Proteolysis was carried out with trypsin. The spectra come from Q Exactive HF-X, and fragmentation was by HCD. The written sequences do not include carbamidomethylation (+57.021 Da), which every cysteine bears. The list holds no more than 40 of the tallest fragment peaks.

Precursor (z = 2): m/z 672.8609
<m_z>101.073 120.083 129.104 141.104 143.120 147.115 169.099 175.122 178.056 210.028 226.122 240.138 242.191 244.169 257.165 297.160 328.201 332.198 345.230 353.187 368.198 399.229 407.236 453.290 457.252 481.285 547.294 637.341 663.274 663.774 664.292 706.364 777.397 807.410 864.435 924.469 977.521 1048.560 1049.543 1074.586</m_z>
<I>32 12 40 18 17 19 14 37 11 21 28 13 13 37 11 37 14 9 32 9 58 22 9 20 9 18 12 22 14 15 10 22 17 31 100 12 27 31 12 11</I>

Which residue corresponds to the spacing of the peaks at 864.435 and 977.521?
Observed 113.086, residue mass 113.084, matched to leucine or isoleucine (L/I).

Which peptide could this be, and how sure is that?
APQAIGPYSQGQK, confident, 99%

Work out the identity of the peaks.
101.073 Q immonium | 129.104 y1-H2O | 141.104 a2 | 147.115 y1 | 169.099 b2 | 226.122 int. PQ | 257.165 y2-H2O | 297.160 b3 | 332.198 y3 | 368.198 b4 | 453.290 a5 | 481.285 b5 | 547.294 y5 | 637.341 y12++ | 807.410 y7 | 864.435 y8 | 977.521 y9 | 1048.560 y10

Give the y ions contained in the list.
y1, y3, y5, y7, y8, y9, y10 and y12.

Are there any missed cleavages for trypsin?
No.

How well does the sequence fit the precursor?
m/z calculated: 672.8490. Resulting error: +17.7 ppm.